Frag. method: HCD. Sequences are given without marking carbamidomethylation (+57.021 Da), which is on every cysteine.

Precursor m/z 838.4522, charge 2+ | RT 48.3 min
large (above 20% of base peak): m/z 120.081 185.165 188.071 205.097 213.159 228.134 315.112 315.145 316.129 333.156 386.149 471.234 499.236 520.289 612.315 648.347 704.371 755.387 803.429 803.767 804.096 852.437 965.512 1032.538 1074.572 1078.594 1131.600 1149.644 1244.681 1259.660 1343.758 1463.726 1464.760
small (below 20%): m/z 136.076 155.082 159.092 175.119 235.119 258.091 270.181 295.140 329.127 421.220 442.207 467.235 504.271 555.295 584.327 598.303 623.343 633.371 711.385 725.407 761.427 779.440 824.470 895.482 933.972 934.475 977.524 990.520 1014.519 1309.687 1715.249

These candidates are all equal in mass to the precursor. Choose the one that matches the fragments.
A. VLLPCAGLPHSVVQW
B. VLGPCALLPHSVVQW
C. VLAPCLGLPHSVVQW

VLGPCALLPHSVVQW, labeled B.

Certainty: 99%
Peak annotations:
  159.09 W immonium
  185.17 a2
  205.10 y1
  213.16 b2
  270.18 b3
  315.11 int GPC
  315.15 y2-H2O
  316.13 y2-NH3
  329.13 int PCA
  333.16 y2
  386.15 int GPCA
  421.22 int PHSV
  520.29 int PHSVV
  555.30 int PCALL
  598.30 b6
  648.35 int PHSVVQ
  711.39 b7
  755.39 y6
  824.47 b8
  852.44 y7
  965.51 y8
  1078.59 y9
  1149.64 y10
  1244.68 b12
  1309.69 y11
  1343.76 b13